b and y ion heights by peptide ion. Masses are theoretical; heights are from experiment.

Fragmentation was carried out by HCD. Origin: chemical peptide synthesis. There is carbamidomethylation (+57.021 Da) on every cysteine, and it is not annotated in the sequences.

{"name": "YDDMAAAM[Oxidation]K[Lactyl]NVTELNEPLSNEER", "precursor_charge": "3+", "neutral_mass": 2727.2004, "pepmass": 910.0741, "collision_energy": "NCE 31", "mz_array": [175.1190, 279.0975, 304.1616, 394.1245, 422.7116, 433.2041, 525.1650, 544.2543, 596.2021, 600.2390, 634.2791, 649.7732, 665.3177, 667.2392, 700.2971, 715.8416, 738.2763, 747.3632, 821.3604, 822.3972, 844.4159, 885.3117, 922.4553, 973.4585, 991.4295, 1067.0100, 1085.4279, 1087.5015, 1091.4875, 1148.5090, 1199.4707, 1200.5854, 1298.5392, 1329.6281, 1430.6758, 1529.7441, 1843.9032, 1884.7990], "intensity_array": [0.44, 0.13, 0.14, 0.37, 0.18, 0.10, 0.06, 0.03, 0.09, 0.04, 0.34, 0.04, 0.03, 0.07, 0.03, 0.08, 0.06, 0.07, 0.01, 0.01, 1.00, 0.03, 0.02, 0.21, 0.01, 0.01, 0.06, 0.34, 0.01, 0.01, 0.01, 0.06, 0.04, 0.03, 0.22, 0.03, 0.01, 0.01], "ion": ["y1", "b2", "y2", "b3", "y7++", "y3", "b4", "y9++", "b5", "b10++", "y5", "b11++", "y11++", "b6", "b12++", "y12++", "b7", "y6", "b14++", "y14++", "y7", "b8", "y15++", "y8", "b17++", "y18++", "b9", "y9", "b19++", "b20++", "b10", "y10", "b11", "y11", "y12", "y13", "y15", "b16"]}

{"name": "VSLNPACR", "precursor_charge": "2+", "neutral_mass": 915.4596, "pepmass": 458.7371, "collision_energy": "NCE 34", "mz_array": [175.1190, 187.1077, 252.1234, 300.1918, 335.1496, 406.1867, 414.2347, 503.2395, 617.2824, 730.3665, 817.3985], "intensity_array": [0.26, 0.19, 0.12, 0.01, 0.04, 0.06, 0.02, 1.00, 0.44, 0.25, 0.36], "ion": ["y1", "b2", "y4++", "b3", "y2", "y3", "b4", "y4", "y5", "y6", "y7"]}

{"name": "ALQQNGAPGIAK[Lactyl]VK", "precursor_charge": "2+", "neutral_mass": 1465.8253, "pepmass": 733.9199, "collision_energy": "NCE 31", "mz_array": [147.1128, 185.1284, 246.1812, 313.1870, 392.7500, 428.2686, 441.2456, 446.2973, 517.3344, 555.2885, 611.3329, 630.4185, 687.4399, 784.4927, 837.4213, 855.5298, 912.5513, 950.5054], "intensity_array": [0.18, 0.44, 0.11, 0.29, 0.20, 0.01, 0.08, 0.21, 0.22, 0.01, 0.05, 0.03, 0.06, 1.00, 0.03, 0.15, 0.23, 0.01], "ion": ["y1", "b2", "y2", "b3", "y7++", "y8++", "b4", "y3", "y4", "b5", "b12++", "y5", "y6", "y7", "b9", "y8", "y9", "b10"]}

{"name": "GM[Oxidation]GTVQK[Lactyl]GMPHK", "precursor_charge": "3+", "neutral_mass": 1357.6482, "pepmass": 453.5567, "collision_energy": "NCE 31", "mz_array": [147.1128, 205.0641, 256.6361, 262.0856, 284.1717, 363.1333, 381.2245, 385.2049, 395.6918, 449.2342, 462.2017, 498.7684, 512.2650, 569.2864, 577.8030, 590.2603, 769.4025, 790.3763, 847.3978, 897.4611], "intensity_array": [1.00, 0.24, 0.02, 0.19, 0.18, 0.08, 0.72, 0.11, 0.04, 0.16, 0.06, 0.20, 0.06, 0.95, 0.32, 0.02, 0.72, 0.04, 0.03, 0.08], "ion": ["y1", "b2", "y4++", "b3", "y2", "b4", "y3", "y6++", "b7++", "y7++", "b5", "y8++", "y4", "y5", "y10++", "b6", "y6", "b7", "b8", "y7"]}

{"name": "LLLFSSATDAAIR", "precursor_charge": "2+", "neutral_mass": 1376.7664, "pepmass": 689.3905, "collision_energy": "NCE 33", "mz_array": [175.1190, 227.1754, 288.2030, 340.2595, 359.2401, 430.2773, 545.3042, 574.3599, 646.3519, 717.3890, 804.4210, 891.4531, 948.5037, 1038.5215, 1151.6055, 1264.6896], "intensity_array": [0.19, 0.91, 0.03, 0.18, 0.02, 0.32, 0.06, 0.02, 0.18, 0.15, 0.41, 1.00, 0.02, 0.97, 0.45, 0.02], "ion": ["y1", "b2", "y2", "b3", "y3", "y4", "y5", "b5", "y6", "y7", "y8", "y9", "b9", "y10", "y11", "y12"]}

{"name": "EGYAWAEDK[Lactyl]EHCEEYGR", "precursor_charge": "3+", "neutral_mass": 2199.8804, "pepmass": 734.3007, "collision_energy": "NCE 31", "mz_array": [175.1190, 187.0713, 232.1404, 327.1481, 350.1347, 395.2037, 421.1718, 524.2463, 607.2511, 653.2889, 678.2882, 774.8066, 797.8256, 807.3308, 903.8492, 1036.4261, 1079.4211], "intensity_array": [0.52, 1.00, 0.45, 0.03, 0.82, 0.52, 0.32, 0.31, 0.07, 0.21, 0.04, 0.01, 0.01, 0.02, 0.01, 0.13, 0.02], "ion": ["y1", "b2", "y2", "y5++", "b3", "y3", "b4", "y4", "b5", "y5", "b6", "b12++", "y12++", "b7", "b14++", "y16++", "y8"]}

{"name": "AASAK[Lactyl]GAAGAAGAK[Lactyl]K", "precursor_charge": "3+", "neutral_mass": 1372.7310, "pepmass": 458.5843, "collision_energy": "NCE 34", "mz_array": [143.0815, 147.1128, 230.1135, 251.1370, 279.6477, 301.1506, 309.1845, 315.1663, 347.2289, 379.1956, 418.2660, 501.2667, 514.2620, 546.3246, 558.2882, 617.3617, 629.3253, 700.3624, 745.4203, 757.3839, 816.4574], "intensity_array": [0.01, 0.09, 0.02, 0.01, 0.13, 0.01, 0.04, 0.11, 0.03, 0.02, 0.03, 0.02, 0.02, 0.02, 0.38, 1.00, 0.32, 0.02, 0.28, 0.19, 0.06], "ion": ["b2", "y1", "b3", "b5++", "b6++", "b4", "y6++", "b7++", "y2", "b9++", "y3", "b5", "b13++", "y5", "b6", "y6", "b7", "b8", "y8", "b9", "y9"]}

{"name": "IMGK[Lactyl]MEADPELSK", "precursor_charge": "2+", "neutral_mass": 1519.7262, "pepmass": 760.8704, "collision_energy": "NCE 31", "mz_array": [147.1128, 234.1448, 245.1318, 302.1533, 347.2289, 380.1978, 476.2715, 502.2694, 510.2393, 573.3243, 610.2974, 633.3099, 638.8081, 644.3016, 688.3512, 704.3284, 759.3883, 762.3525, 833.3896, 888.4309, 948.4165, 1019.4714, 1045.4692, 1174.5118, 1219.5875, 1276.6089, 1287.5959, 1407.6494], "intensity_array": [0.22, 0.17, 0.26, 0.07, 0.14, 0.01, 0.03, 0.17, 0.02, 1.00, 0.05, 0.03, 0.02, 0.01, 0.17, 0.05, 0.16, 0.01, 0.01, 0.29, 0.02, 0.71, 0.01, 0.01, 0.01, 0.26, 0.01, 0.04], "ion": ["y1", "y2", "b2", "b3", "y3", "y7++", "y4", "b4", "y9++", "y5", "y10++", "b5", "y11++", "b11++", "y6", "y12++", "y7", "b6", "b7", "y8", "b8", "y9", "b9", "b10", "y10", "y11", "b11", "y12"]}

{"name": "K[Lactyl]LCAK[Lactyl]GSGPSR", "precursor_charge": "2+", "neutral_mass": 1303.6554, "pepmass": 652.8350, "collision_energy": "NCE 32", "mz_array": [175.1190, 262.1510, 314.2074, 359.2037, 380.7010, 416.2196, 416.2252, 445.2260, 503.2572, 545.2752, 560.2787, 760.3948, 802.4128, 831.4319, 889.4448, 946.4662, 1130.5510], "intensity_array": [0.13, 0.03, 0.61, 0.12, 0.02, 0.24, 0.24, 0.01, 0.21, 0.01, 1.00, 0.54, 0.05, 0.71, 0.26, 0.01, 0.01], "ion": ["y1", "y2", "b2", "y3", "y7++", "y8++", "y4", "b7++", "y5", "b4", "y6", "y7", "b6", "y8", "b7", "b8", "b10"]}